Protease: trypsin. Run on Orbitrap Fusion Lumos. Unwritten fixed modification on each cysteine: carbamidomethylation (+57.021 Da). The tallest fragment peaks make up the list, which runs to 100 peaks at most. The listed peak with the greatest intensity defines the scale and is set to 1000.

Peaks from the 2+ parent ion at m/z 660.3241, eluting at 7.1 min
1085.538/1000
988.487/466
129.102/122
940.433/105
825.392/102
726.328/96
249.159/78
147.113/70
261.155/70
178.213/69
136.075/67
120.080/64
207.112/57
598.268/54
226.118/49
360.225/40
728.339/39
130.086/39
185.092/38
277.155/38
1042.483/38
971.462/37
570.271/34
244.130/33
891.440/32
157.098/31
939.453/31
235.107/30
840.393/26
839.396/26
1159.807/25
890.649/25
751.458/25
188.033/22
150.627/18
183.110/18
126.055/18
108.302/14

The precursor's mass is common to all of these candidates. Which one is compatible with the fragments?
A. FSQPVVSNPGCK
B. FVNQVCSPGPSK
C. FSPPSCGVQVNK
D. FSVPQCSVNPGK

C = FSPPSCGVQVNK. Matching b and y ions: 3 for A, 1 for B, 7 for C and 3 for D.

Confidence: firm, 99%
Peaks accounted for:
ion	m/z
imm. F	120.08
y1-H2O+	129.10
y1-NH3+	130.09
y1+	147.11
internal GV	157.10
internal SP	185.09
a2+	207.11
b2+	235.11
y2-NH3+	244.13
y2+	261.16
y3+	360.23
internal PPSCGV	598.27
y8+	891.44
y9-NH3+	971.46
y9+	988.49
y10+	1085.54